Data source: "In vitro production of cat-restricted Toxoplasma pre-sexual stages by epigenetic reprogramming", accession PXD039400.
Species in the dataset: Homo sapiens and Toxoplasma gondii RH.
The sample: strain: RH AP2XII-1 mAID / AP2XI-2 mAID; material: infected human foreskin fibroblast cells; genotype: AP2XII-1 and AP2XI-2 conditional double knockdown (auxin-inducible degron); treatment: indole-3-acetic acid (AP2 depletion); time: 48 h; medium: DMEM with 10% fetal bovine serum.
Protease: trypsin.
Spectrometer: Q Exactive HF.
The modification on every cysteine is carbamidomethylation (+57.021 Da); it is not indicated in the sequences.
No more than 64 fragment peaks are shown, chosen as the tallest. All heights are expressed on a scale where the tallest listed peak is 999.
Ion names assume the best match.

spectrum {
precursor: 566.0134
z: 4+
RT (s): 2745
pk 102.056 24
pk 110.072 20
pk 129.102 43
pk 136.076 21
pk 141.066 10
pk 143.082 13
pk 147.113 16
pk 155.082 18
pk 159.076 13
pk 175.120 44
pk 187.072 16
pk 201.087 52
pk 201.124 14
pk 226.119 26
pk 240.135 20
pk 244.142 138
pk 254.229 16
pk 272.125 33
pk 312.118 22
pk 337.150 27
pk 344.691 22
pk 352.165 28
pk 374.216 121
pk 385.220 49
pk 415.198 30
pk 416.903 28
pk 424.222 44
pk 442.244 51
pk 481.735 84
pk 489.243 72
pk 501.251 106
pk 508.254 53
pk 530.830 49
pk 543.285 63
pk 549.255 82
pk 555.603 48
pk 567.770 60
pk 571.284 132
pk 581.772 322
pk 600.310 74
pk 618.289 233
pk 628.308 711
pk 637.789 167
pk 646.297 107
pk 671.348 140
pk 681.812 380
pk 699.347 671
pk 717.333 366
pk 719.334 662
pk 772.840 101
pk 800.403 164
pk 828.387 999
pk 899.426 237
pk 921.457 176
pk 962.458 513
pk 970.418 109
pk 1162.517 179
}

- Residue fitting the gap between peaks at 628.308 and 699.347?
  The peaks are 71.039 apart, matching alanine (A) with residue mass 71.037.

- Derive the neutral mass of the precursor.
  The value is 2260.024 Da, the product of (m/z − 1.00728) and 4.

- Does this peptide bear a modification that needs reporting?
  Negative.

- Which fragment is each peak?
  175.120,y1
374.216,y3
489.243,y4
618.289,y5
719.334,y6
424.222,y7²⁺
962.458,y8
481.735,y8²⁺
581.772,y10²⁺
646.297,y11²⁺
681.812,y12²⁺
717.333,y13²⁺
385.220,b3
442.244,b4
571.284,b5
628.308,b6
699.347,b7
828.387,b8
899.426,b9
637.789,y11-NH3²⁺
772.840,y14-H2O²⁺
600.310,a6
671.348,a7
143.082,int AA
159.076,int EG-CO
187.072,int EG
201.087,int AE
272.125,int AEA
102.056,E immonium

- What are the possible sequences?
  RVEGEGAEAAEAEDKTEDQAR (confident, 99%)

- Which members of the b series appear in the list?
  b3, b4, b5, b6, b7, b8 and b9.

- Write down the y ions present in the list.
  y1, y3, y4, y5, y6, y7, y8, y10, y11, y12 and y13.

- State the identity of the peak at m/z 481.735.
  Ion y8²⁺ is the peak at m/z 481.735: the last 8 residues (DKTEDQAR), charge 2+.